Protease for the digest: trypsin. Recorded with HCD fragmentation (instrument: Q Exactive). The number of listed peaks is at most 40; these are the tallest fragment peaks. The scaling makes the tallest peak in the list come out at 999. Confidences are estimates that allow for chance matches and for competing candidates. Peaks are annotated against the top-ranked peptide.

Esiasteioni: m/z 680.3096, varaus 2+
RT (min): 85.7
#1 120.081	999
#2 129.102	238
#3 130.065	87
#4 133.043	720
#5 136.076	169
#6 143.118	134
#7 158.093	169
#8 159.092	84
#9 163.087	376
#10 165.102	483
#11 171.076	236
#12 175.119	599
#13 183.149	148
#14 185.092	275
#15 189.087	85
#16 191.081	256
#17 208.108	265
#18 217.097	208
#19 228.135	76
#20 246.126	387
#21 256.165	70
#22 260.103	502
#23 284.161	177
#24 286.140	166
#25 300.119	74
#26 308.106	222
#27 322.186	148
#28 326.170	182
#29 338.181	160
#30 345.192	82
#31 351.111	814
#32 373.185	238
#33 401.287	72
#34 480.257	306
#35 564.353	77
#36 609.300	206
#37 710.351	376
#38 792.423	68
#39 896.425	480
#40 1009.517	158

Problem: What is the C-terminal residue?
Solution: Arginine, symbol R.

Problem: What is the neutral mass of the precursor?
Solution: Applying (m/z − 1.00728) × 2 yields 1358.605 Da.

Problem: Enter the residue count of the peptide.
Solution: It has 10 residues.

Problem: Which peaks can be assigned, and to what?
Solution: F immonium = 120.081; C(cam) immonium = 133.043; y1-NH3 = 158.093; W immonium = 159.092; a1 = 163.087; y1 = 175.119; b1 = 191.081; y2 = 322.186; b2 = 351.111; y4 = 480.257; y5 = 609.300; y6 = 710.351; y7 = 896.425; y8 = 1009.517

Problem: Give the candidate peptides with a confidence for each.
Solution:
- [+43.0058]-FC[+57.0215]IWTESAFR (90%)